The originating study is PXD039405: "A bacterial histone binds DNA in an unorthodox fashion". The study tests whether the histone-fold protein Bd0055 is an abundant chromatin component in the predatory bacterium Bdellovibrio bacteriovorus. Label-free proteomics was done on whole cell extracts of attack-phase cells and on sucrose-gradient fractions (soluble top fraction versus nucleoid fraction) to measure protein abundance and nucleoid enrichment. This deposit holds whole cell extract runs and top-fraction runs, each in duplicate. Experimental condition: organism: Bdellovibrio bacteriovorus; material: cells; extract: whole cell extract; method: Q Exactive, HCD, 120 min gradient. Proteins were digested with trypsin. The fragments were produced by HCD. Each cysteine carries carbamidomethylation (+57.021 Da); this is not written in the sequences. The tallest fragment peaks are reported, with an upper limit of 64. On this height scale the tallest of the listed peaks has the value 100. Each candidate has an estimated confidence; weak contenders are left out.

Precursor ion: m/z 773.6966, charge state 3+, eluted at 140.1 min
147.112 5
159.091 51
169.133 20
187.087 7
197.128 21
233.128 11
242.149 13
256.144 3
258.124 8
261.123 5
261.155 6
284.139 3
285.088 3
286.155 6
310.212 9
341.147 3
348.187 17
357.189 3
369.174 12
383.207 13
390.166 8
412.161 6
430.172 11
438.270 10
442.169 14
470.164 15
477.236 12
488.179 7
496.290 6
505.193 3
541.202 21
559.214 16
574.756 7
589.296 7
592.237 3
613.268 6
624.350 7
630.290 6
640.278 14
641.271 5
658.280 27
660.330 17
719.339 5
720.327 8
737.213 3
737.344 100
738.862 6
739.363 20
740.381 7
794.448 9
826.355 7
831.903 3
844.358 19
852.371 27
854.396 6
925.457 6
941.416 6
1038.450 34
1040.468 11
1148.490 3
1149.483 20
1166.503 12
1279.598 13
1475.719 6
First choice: EGDWAVWPVIQWDPYESNK (prob. 99%)
Elemental formula: C109H147N25O32; Calculated mass: 2318.0644 Da; Share of listed intensity explained: 83%; Cleavages seen: 14 of 18; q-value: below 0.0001; Organism: Bdellovibrio bacteriovorus; Observed mass: 2318.068 Da; Residues whose order the peaks leave open: E1-W4, P14-Y15
Assignments:
* 737.344 = y6
* 159.091 = Imm-W
* 1038.450 = y8
* 852.371 = y7
* 658.280 = b6
* 197.128 = internal-PV
* 541.202 = b5-H2O
* 169.133 = internal-PV-CO
* 1149.483 = y9-NH3
* 844.358 = b7
* 348.187 = y3
* 559.214 = b5
* 470.164 = b4-H2O
* 640.278 = b6-H2O
* 1279.598 = y10
* 383.207 = internal-VWP
* 242.149 = internal-IQ
* 477.236 = y4
* 1166.503 = y9
* 369.174 = y6++
* 1040.468 = b9
* 430.172 = internal-QWD
* 233.128 = internal-PY-CO
* 438.270 = internal-PVIQ
* 310.212 = internal-PVI
* 258.124 = internal-WA
* 720.327 = y6-NH3
* 390.166 = internal-PYE
* 488.179 = b4
* 574.756 = y9-H2O++
* 826.355 = b7-H2O
* 624.350 = internal-PVIQW
* 630.290 = a6
* 261.155 = y2
* 286.155 = internal-VW
* 941.416 = b8
* 496.290 = internal-WPVI
* 1475.719 = y12
* 147.112 = y1
* 261.123 = internal-PY
* 719.339 = y6-H2O
* 357.189 = internal-WAV
* 256.144 = internal-WP-CO
* 284.139 = internal-WP
* 505.193 = internal-DPYE
* 1148.490 = y9-H2O